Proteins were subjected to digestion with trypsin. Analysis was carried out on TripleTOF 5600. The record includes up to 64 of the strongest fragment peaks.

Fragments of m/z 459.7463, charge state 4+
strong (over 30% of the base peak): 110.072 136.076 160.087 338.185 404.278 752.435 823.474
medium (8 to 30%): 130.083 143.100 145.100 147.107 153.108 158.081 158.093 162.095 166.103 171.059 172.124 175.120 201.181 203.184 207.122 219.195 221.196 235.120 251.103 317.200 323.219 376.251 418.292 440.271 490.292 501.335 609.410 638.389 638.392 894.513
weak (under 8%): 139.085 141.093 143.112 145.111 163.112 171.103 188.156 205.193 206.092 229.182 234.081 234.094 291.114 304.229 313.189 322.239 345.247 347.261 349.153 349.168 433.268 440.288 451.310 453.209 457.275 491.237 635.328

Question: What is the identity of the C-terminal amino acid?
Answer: R, that is, arginine.

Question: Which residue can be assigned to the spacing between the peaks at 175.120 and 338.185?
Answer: A gap of 163.065 fits tyrosine (Y), residue mass 163.063.

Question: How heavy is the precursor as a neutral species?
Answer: 1834.956 Da = 4 × (m/z − 1.00728).

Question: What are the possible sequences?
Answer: [+304.2054]-VPHNAAVQVYDYR
Estimated confidence: 0.99

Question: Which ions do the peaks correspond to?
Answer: 110.072 -> imm. H, 136.076 -> imm. Y, 158.093 -> y1-NH3, 175.120 -> y1, 338.185 -> y2, 349.168 -> y5-H2O(2+), 404.278 -> b1, 453.209 -> y3, 491.237 -> internal PHNAA, 501.335 -> b2, 638.392 -> b3, 752.435 -> b4, 823.474 -> b5, 894.513 -> b6